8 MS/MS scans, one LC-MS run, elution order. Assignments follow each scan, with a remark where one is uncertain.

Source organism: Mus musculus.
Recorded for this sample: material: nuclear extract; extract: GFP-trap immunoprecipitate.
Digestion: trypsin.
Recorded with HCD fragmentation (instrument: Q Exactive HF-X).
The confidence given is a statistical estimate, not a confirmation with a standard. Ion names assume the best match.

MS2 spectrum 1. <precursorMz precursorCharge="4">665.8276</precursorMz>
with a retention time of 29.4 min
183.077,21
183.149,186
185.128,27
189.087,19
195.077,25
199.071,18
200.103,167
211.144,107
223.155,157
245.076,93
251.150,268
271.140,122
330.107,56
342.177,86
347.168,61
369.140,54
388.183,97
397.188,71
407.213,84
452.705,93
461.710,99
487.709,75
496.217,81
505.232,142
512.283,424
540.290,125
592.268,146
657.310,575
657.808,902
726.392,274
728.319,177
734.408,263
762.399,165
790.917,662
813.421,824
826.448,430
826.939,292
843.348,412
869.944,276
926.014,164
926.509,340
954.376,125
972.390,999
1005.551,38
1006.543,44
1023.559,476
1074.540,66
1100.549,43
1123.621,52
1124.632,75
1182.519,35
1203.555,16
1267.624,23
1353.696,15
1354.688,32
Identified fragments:
  388.18 b6-H2O++
  397.19 b6++
  452.71 b7-H2O++
  461.71 b7++
  496.22 b8-H2O++
  505.23 b8++
  762.40 y14++
  790.92 y15++
  869.94 y17++
Interpretation: EHRQQNESAGSEAQEVIPRPAGNR
Certainty: 60%
Other possibilities: none of these, probability 40%
Another precursor seems to contribute: HLSSTSDDEPLSSVNHAAK (3+), giving b2 251.15, y5 540.29, y7 726.39, b7 728.32, y8 813.42, b8 843.35, y9 926.51, b9 972.39, y10 1023.56, y12 1267.62

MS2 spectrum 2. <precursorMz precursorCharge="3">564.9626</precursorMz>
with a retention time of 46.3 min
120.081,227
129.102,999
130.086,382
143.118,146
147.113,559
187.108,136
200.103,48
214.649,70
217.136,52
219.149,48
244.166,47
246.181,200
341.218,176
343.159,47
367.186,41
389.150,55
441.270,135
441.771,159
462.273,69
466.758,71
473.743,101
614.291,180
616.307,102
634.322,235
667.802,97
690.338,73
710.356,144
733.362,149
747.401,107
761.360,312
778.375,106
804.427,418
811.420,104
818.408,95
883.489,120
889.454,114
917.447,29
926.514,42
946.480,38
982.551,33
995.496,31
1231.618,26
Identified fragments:
  120.08 imm. F
  129.10 y1-H2O
  130.09 y1-NH3
  147.11 y1
  200.10 b3
  246.18 y2
  343.16 internal GLGD
  389.15 internal LGDC
  462.27 y4
  466.76 y9++
  473.74 b9++
  614.29 b6
  616.31 b12++
  634.32 y6
  667.80 b13++
  733.36 a7
  747.40 y7
  761.36 b7
  804.43 y8
  811.42 y15++
  889.45 b8
  946.48 b9
  1231.62 b12
Interpretation: AGAEREFKGLGDCLVK
Certainty: 99%
Other possibilities: n/a
Error: -0.3 ppm; Explained intensity: 73%; Backbone bonds with an ion: 11 of 15; Protein's organism: Mus musculus; Order not shown by the fragments: G2-A3, E4-E6, G11-D12

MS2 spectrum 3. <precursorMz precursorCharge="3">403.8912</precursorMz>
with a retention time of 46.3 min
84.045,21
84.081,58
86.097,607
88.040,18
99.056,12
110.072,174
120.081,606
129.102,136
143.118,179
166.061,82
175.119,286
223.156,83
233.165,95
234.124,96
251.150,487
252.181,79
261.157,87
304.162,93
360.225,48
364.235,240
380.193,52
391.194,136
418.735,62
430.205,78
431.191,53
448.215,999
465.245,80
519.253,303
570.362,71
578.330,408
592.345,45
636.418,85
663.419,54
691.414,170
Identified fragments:
  84.05 imm. E-H2O
  86.10 imm. L/I
  88.04 imm. D
  110.07 imm. H
  175.12 y1
  223.16 a2
  251.15 b2
  304.16 y2
  364.24 b3
  391.19 y3
  430.21 y4-H2O
  431.19 y4-NH3
  448.22 y4
  465.25 internal HLVD
  519.25 y5
  578.33 b5
  663.42 a6
  691.41 b6
Interpretation: LHLVDLAGSER
Certainty: 98%
Other possibilities: n/a
Error: +0.4 ppm; Explained intensity: 71%; Backbone bonds with an ion: 8 of 10; Order not shown by the fragments: L1-H2, V4-D5

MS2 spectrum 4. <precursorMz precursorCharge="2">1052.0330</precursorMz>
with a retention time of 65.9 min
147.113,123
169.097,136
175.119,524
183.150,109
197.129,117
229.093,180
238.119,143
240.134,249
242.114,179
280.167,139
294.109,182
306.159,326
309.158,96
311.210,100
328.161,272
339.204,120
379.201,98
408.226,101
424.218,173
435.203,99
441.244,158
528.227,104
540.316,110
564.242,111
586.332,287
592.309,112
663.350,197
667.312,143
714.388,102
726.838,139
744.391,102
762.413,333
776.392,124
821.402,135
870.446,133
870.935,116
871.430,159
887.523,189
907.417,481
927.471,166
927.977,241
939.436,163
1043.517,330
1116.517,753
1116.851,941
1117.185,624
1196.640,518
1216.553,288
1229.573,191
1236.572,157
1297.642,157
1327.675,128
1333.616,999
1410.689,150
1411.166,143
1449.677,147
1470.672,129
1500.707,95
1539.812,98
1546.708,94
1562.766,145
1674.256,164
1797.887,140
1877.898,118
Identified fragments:
  175.12 y1
  306.16 y2
  435.20 y3
  564.24 y4
  586.33 b5-NH3
  887.52 b8
  907.42 y7
  1043.52 prec-NH3++
  1196.64 b11
  1216.55 y10
  1500.71 y13
  1539.81 b14
  1797.89 b16
Interpretation: SRLFVGNLPPDITEEEMR
Certainty: 90%
Other possibilities: n/a
Error: +2.3 ppm; Explained intensity: 25%; Backbone bonds with an ion: 7 of 17; Protein's organism: Mus musculus; Order not shown by the fragments: S1-V5, G6-L8, P9-D11, I12-E14

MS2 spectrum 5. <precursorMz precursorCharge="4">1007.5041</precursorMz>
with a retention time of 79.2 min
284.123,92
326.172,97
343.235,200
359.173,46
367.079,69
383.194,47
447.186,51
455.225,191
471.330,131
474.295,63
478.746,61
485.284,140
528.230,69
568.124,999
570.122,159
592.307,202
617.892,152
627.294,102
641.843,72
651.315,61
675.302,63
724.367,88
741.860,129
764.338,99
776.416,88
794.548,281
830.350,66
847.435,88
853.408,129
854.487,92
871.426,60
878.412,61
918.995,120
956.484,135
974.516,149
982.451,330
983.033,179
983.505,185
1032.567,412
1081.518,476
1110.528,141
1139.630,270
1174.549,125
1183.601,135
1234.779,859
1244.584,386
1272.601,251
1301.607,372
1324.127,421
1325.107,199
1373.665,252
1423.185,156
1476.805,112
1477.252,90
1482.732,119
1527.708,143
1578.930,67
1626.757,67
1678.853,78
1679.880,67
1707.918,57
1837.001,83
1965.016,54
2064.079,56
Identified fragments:
  478.75 b8++
  592.31 b10++
  641.84 b11++
  776.42 b14++
  956.48 b8
  1174.55 y21++
  1183.60 b10
  1679.88 b15
Interpretation: VLEDSRQQVQVVGLQEYLVTCADDVIKM(ox)INMGSACR
Certainty: 40%
Other possibilities: VLEDSRQQVQVVGLQEYLVTCADDVIKMINM(ox)GSACR, probability 20%; none of these, probability 40%
The doubt is over which residue is modified.

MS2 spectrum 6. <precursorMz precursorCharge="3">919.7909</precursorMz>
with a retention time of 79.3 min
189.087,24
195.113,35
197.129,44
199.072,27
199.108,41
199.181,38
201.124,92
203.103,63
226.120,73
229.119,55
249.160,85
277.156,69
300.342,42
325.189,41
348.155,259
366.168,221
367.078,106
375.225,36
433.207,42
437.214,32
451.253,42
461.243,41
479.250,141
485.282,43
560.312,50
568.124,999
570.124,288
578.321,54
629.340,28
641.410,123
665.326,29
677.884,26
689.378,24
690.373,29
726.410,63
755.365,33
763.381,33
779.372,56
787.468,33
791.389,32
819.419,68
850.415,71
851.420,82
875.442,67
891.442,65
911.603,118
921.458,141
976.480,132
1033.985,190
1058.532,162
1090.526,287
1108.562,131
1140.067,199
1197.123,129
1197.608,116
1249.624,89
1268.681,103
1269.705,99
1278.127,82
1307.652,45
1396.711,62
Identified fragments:
  203.10 b2
  348.16 b3-H2O
  366.17 b3
  451.25 a4
  461.24 b4-H2O
  479.25 b4
  560.31 b5-H2O
  578.32 b5
  641.41 y5
  976.48 y16++
  1033.99 y17++
  1058.53 y18-CH4SO++
  1090.53 y18++
  1140.07 y19++
  1278.13 y21++
Interpretation: TTYLVLDEADRMLDM(ox)GFEPQIRK
Certainty: 60%
Other possibilities: TTYLVLDEADRM(ox)LDMGFEPQIRK, probability 25%
The doubt is over which residue is modified.
Protein's organism: Mus musculus

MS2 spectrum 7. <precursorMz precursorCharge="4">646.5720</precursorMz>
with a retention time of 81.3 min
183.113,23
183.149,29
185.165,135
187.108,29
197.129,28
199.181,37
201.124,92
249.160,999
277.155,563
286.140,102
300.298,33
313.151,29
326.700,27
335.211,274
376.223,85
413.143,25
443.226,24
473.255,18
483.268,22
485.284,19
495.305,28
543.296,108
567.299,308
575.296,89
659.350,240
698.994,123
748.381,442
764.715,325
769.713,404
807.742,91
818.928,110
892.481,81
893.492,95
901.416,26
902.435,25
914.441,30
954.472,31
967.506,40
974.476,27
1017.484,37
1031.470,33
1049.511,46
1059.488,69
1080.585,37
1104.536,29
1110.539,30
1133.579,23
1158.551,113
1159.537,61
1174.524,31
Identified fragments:
  249.16 a2
  277.16 b2
  326.70 y5-NH3++
  335.21 y5++
  376.22 b3
  495.31 internal PQIR
  567.30 y9++
  698.99 y17+++
  769.71 y19+++
  1104.54 y18++
  1133.58 y9
Interpretation: YLVLDEADRM(ox)LDMGFEPQIRR
Certainty: 65%
Other possibilities: YLVLDEADRMLDM(ox)GFEPQIRR, probability 25%
The doubt is over which residue is modified.

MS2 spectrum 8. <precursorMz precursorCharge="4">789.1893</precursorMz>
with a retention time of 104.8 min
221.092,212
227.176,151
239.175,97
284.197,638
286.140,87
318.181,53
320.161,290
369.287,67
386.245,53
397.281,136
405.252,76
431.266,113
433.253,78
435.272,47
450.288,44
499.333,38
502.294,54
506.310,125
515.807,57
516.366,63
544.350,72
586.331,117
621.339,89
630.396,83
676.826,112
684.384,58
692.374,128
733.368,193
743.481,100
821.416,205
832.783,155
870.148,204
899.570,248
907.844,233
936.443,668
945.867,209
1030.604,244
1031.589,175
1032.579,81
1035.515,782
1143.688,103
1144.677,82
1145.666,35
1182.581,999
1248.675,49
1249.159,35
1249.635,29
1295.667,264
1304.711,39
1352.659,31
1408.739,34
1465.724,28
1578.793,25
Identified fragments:
  221.09 b2
  320.16 b3
  405.25 a4
  433.25 b4
  450.29 y8++
  502.29 y4
  515.81 y9++
  630.40 y5
  743.48 y6
  870.15 y23+++
  899.57 y8
  907.84 y24+++
  1030.60 y9
  1143.69 y10
  1304.71 y23++
Interpretation: YGVIILDEAHERTLATDILMGVLKEVVR
Certainty: 90%
Other possibilities: n/a
Error: +0.4 ppm; Explained intensity: 25%; Backbone bonds with an ion: 10 of 27; Protein's organism: Mus musculus; Order not shown by the fragments: Y1-G2, L6-I18, G21-V22, E25-R28